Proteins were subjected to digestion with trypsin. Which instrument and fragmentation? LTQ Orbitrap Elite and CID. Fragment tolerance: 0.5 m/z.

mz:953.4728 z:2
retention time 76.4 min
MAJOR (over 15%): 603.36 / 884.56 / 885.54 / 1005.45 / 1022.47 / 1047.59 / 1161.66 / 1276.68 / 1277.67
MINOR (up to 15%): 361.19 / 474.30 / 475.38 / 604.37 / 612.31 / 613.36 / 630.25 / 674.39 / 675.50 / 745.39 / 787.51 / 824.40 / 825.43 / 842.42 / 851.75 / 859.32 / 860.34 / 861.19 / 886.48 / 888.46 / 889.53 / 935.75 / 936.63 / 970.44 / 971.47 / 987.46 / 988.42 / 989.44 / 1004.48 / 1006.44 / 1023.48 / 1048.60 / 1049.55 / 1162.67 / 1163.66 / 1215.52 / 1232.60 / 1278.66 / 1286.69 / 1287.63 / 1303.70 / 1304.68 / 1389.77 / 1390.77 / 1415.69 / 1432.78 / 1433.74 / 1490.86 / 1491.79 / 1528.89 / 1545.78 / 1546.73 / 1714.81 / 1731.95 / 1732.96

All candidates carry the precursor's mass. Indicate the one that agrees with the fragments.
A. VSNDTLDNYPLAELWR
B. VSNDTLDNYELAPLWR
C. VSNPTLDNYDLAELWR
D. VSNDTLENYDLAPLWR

Answer: A
Matching the b and y ions to the spectrum gives 20 for A, 16 for B, 13 for C and 11 for D.

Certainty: confident, 99%
Assigned peaks:
- y2, 361.19
- y3, 474.30
- y3 iso1, 475.38
- y4, 603.36
- y4 iso1, 604.37
- b6-H2O, 612.31
- b6-NH3, 613.36
- b6, 630.25
- y5, 674.39
- y5 iso1, 675.50
- b7, 745.39
- y6, 787.51
- b8-NH3, 842.42
- b8, 859.32
- b8 iso1, 860.34
- y7, 884.56
- y7 iso1, 885.54
- b9-H2O, 1004.48
- b9-NH3, 1005.45
- b9-NH3 iso1, 1006.44
- b9, 1022.47
- b9 iso1, 1023.48
- y8, 1047.59
- y8 iso1, 1048.60
- y9, 1161.66
- y9 iso1, 1162.67
- b11-NH3, 1215.52
- b11, 1232.60
- y10, 1276.68
- y10 iso1, 1277.67
- b12-NH3, 1286.69
- b12-NH3 iso1, 1287.63
- b12, 1303.70
- b12 iso1, 1304.68
- y11, 1389.77
- y11 iso1, 1390.77
- b13-NH3, 1415.69
- b13, 1432.78
- b13 iso1, 1433.74
- y12, 1490.86
- y12 iso1, 1491.79
- b14-NH3, 1528.89
- b14, 1545.78
- b14 iso1, 1546.73
- b15-NH3, 1714.81
- b15, 1731.95
- b15 iso1, 1732.96